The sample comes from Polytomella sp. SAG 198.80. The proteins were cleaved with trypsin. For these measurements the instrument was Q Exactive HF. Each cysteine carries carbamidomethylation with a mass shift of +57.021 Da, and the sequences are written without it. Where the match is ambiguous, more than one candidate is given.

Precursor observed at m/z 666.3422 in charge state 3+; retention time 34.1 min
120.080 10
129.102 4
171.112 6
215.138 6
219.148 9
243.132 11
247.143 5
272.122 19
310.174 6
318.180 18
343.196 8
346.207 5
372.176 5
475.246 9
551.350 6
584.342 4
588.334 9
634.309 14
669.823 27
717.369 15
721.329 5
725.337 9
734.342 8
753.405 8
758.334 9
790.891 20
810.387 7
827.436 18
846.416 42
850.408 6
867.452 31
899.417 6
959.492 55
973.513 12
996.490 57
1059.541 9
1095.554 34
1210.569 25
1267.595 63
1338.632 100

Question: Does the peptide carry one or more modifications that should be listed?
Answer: Nope.

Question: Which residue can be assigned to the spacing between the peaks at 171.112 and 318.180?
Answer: Measured gap 147.068 versus residue mass 147.068: a match to phenylalanine (F).

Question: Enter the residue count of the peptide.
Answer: It has 18 residues.

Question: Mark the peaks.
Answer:
y12: 1338.632
y11: 1267.595
y8: 996.490
y9: 1095.554
y7: 867.452
y12++: 669.823
y10: 1210.569
y14++: 790.891
int. GDV: 272.122
b3: 318.180
y11++: 634.309
int. LE: 243.132
imm(F): 120.080
y13-H2O++: 725.337
int. FV-CO: 219.148
y13++: 734.342
y6: 753.405
y4: 551.350
y2: 310.174
y7-NH3: 850.408
b2: 171.112
int. LE-CO: 215.138
int. FV: 247.143
y1-H2O: 129.102

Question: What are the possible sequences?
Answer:
* VAFVLEAGDVENSDKLYK (confident, 99%)

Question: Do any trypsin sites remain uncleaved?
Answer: After K15; 1 in total.

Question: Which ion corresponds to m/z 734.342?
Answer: m/z 734.342 represents y13++, namely the last 13 residues (EAGDVENSDKLYK), charge 2+.

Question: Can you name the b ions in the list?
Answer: b2 and b3.

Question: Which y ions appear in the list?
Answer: y2, y4, y6, y7, y8, y9, y10, y11, y12, y13 and y14.